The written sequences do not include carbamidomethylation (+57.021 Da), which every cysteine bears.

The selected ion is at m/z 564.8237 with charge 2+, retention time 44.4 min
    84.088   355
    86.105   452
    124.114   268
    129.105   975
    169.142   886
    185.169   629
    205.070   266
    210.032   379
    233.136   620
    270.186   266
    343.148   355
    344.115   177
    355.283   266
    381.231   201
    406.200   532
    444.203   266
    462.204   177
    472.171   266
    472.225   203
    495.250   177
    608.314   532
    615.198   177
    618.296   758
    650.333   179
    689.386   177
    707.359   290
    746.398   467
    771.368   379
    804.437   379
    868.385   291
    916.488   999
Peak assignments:
* 618.296 = y5
* 746.398 = y6
* 916.488 = y8
* 270.186 = b3
* 472.225 = KPDM internal
Interpretation: VIGIKPDMQK
ID confidence: good, 90%
Other contenders: n/a
Modifications: none
Elemental formula: C50H89N13O14S
Precursor mass error: -3.9 ppm
Explained intensity: 22%
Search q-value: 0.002
Measured neutral mass: 1127.633 Da

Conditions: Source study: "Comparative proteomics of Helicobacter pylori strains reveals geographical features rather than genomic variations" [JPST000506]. Digestion enzyme: trypsin.